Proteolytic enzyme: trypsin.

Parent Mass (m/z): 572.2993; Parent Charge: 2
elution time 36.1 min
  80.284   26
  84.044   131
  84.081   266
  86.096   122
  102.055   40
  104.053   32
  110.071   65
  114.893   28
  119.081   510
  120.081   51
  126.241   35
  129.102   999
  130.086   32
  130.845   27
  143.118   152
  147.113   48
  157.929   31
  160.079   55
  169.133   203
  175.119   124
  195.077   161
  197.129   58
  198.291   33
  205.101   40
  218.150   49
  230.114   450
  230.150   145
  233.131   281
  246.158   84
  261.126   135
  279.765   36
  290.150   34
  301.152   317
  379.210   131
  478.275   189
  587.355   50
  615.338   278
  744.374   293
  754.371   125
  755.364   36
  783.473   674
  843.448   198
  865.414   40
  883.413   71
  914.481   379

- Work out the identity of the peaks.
  175.119 = y1 +R, 379.210 = y3 +GF, 478.275 = y4 +V, 615.338 = y5 +H, 744.374 = y6 +E, 843.448 = y7 +V, 914.481 = y8 +A, 230.114 = b2 +TQ, 301.152 = b3 +A, 84.044 = immonium E-H2O, 102.055 = immonium E, 110.071 = immonium H, 120.081 = immonium F

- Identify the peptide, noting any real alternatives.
  TQAVEHVGFR, high